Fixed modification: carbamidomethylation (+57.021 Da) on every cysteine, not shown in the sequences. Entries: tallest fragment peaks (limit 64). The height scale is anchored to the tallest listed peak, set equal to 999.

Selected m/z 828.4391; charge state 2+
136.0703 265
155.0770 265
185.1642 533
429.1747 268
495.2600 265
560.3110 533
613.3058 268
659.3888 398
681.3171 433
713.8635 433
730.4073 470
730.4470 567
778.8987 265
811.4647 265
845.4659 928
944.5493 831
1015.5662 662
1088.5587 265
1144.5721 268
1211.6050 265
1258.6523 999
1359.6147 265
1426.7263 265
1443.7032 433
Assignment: VIGQNEAVDAVSNAIR (fairly confident, 90%)
Modifications: none
Calculated mass: 1654.8638 Da
Matched intensity: 51%
Bond coverage: 8 of 15
Source protein: Chaperone protein ClpB (clpB, P63285)
Location: 570-585
Species: Escherichia coli
Ion assignments:
136.0703 265 none
155.0770 265 none
185.1642 533 a2
429.1747 268 none
495.2600 265 b5-NH3
560.3110 533 y5
613.3058 268 none
659.3888 398 y6
681.3171 433 none
713.8635 433 y14-NH3^2
730.4073 470 y7
730.4470 567 none
778.8987 265 y15^2
811.4647 265 none
845.4659 928 none
944.5493 831 none
1015.5662 662 y10
1088.5587 265 none
1144.5721 268 y11
1211.6050 265 none
1258.6523 999 y12
1359.6147 265 none
1426.7263 265 none
1443.7032 433 y14

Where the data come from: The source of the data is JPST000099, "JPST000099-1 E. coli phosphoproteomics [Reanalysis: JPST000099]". The sample comes from Escherichia coli. Conditions of this sample: extract: phosphopeptide enrichment. The proteins had been digested by trypsin. Source instrument: TripleTOF 5600.